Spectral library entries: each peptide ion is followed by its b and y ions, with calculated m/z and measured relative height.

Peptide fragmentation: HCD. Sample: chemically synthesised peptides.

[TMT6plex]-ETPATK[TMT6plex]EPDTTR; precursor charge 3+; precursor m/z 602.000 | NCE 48
175.119;930 = y(1)
276.167;110 = y(2)
359.213;750 = b(1)
377.214;1000 = y(3)
460.260;450 = b(2)
492.241;40 = y(4)
543.832;120 = b(6)²⁺
588.825;30 = y(8)²⁺
589.294;480 = y(5)
608.353;100 = b(7)²⁺
628.350;110 = b(4)
672.870;90 = y(10)²⁺
714.393;130 = b(9)²⁺
718.337;60 = y(6)
729.398;80 = b(5)

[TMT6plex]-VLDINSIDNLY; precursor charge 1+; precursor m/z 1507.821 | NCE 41
329.239;340 = b(1)
442.323;160 = b(2)
557.350;1000 = b(3)
670.434;90 = b(4)
784.477;130 = b(5)
871.509;40 = b(6)
1099.620;20 = b(8)

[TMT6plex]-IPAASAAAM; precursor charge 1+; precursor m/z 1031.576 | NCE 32
221.095;10 = y(2)
343.254;1000 = b(1)
440.307;60 = b(2)
450.202;10 = y(5)
511.344;190 = b(3)
582.381;230 = b(4)
669.413;240 = b(5)
689.329;240 = y(8)
740.450;260 = b(6)
811.488;290 = b(7)
882.525;160 = b(8)

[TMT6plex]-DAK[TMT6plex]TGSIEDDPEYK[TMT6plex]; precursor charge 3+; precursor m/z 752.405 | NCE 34
345.197;80 = b(1)
376.276;110 = y(1)
383.221;60 = y(4)²⁺
387.250;30 = b(3)²⁺
416.234;10 = b(2)
437.774;30 = b(4)²⁺
466.284;30 = b(5)²⁺
509.800;140 = b(6)²⁺
539.339;150 = y(2)
566.342;100 = b(7)²⁺
630.864;140 = b(8)²⁺
668.382;50 = y(3)
688.377;300 = b(9)²⁺
745.891;1000 = b(10)²⁺
765.434;680 = y(4)
773.492;10 = b(3)
794.417;20 = b(11)²⁺
858.938;50 = b(12)²⁺
880.461;80 = y(5)
940.470;10 = b(13)²⁺
956.009;40 = y(13)²⁺
995.488;30 = y(6)
1124.531;10 = y(7)
1490.774;10 = b(10)

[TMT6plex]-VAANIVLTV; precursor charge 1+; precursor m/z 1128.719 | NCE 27
329.239;120 = b(1)
400.276;110 = b(2)
471.313;150 = b(3)
585.356;330 = b(4)
698.440;680 = b(5)
797.508;1000 = b(6)
910.592;800 = b(7)
1011.640;450 = b(8)

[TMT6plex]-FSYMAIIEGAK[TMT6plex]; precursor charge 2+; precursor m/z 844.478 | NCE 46
376.276;380 = y(1)
377.239;700 = b(1)
447.313;110 = y(2)
464.271;1000 = b(2)
504.334;340 = y(3)
627.334;950 = b(3)
633.377;180 = y(4)
746.461;120 = y(5)
758.374;910 = b(4)
829.412;650 = b(5)
859.545;30 = y(6)
930.582;20 = y(7)
942.496;130 = b(6)
1055.580;20 = b(7)
1184.622;10 = b(8)

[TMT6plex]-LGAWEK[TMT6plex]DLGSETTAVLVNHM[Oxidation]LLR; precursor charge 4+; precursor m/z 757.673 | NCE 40
175.119;340 = y(1)
288.203;90 = y(2)
343.194;50 = y(5)²⁺
343.254;230 = b(1)
400.276;110 = b(2)
401.287;110 = y(3)
471.313;200 = b(3)
506.292;40 = y(8)²⁺
548.323;90 = y(4)
572.350;190 = b(6)²⁺
629.863;900 = b(7)²⁺
657.392;110 = b(4)
685.381;70 = y(5)
686.405;460 = b(8)²⁺
714.916;350 = b(9)²⁺
758.432;1000 = b(10)²⁺
786.435;100 = b(5)
799.424;170 = y(6)
800.430;120 = y(14)²⁺
822.953;520 = b(11)²⁺
873.477;230 = b(12)²⁺
898.493;160 = y(7)
924.001;280 = b(13)²⁺
959.520;560 = b(14)²⁺
1009.054;170 = b(15)²⁺
1011.577;150 = y(8)

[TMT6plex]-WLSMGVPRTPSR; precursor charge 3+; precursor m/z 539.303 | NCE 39
175.119;753 = y(1)
357.206;183 = y(6)²⁺
359.204;258 = y(3)
406.741;32 = y(7)²⁺
416.250;280 = b(1)
435.251;54 = y(8)²⁺
460.251;237 = y(4)
529.334;301 = b(2)
544.287;183 = y(10)²⁺
578.829;129 = b(8)²⁺
600.830;355 = y(11)²⁺
616.366;570 = b(3)
629.352;75 = b(9)²⁺
713.405;118 = y(6)
721.395;333 = b(11)²⁺
747.406;194 = b(4)
804.428;1000 = b(5)
903.496;161 = b(6)

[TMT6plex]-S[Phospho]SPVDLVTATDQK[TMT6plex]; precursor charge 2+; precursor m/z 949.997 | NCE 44
376.276;710 = y(1)
397.169;290 = b(1)
504.334;1000 = y(2)
619.361;150 = y(3)
720.409;180 = y(4)
791.446;150 = y(5)
795.349;140 = b(5)
892.494;230 = y(6)
991.562;90 = y(7)
1104.646;80 = y(8)

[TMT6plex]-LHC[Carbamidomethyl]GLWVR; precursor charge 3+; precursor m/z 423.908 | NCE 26
175.119;260 = y(1)
230.637;30 = y(3)²⁺
240.660;470 = b(2)²⁺
274.187;200 = y(2)
287.179;30 = y(4)²⁺
320.676;360 = b(3)²⁺
343.254;550 = b(1)
349.186;710 = b(4)²⁺
395.705;290 = y(6)²⁺
405.728;170 = b(5)²⁺
460.267;920 = y(3)
464.235;90 = y(7)²⁺
480.313;1000 = b(2)
498.768;70 = b(6)²⁺
548.302;30 = b(7)²⁺
573.351;380 = y(4)
630.372;1000 = y(5)
640.344;30 = b(3)
697.365;120 = b(4)
790.403;540 = y(6)
810.449;70 = b(5)